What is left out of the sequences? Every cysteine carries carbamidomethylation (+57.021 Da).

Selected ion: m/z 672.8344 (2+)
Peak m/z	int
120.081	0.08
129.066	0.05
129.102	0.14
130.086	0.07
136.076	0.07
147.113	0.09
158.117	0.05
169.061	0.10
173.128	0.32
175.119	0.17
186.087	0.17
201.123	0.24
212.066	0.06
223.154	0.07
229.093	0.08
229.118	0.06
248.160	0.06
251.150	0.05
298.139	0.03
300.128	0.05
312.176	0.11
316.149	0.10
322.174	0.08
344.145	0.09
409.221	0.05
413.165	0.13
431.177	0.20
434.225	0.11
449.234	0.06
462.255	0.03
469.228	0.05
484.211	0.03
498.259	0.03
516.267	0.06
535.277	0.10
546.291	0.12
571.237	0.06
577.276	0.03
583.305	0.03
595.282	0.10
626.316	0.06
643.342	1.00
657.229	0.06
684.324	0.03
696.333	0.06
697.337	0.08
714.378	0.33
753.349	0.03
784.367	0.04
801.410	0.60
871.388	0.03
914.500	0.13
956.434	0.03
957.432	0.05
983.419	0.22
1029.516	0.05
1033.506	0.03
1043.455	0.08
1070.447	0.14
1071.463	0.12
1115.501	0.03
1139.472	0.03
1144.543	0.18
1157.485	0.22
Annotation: 173.128 a2, 175.119 y1, 201.123 b2, 229.118 internal-LD, 298.139 b3-H2O, 312.176 y2, 316.149 b3, 344.145 internal-LDD, 413.165 b4-H2O, 431.177 b4, 449.234 y3, 469.228 internal-PPHH, 546.291 y4, 626.316 y5-NH3, 643.342 y5, 684.324 b7-H2O, 714.378 y6, 801.410 y7, 914.500 y8, 1029.516 y9, 1033.506 b10, 1144.543 y10
Putative peptide: SLDDLSAPPHHR
Assignment confidence: near certain
Could also be: none close
Modified residues: none
Intensity explained: 57%
Organism: Homo sapiens

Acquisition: The sample was obtained from Homo sapiens. The sample: run type: fraction series; strain: HEK293; material: cells; dose: 250 µg peptide; fraction: 05. The protease used was trypsin. The experiment used HCD for fragmentation.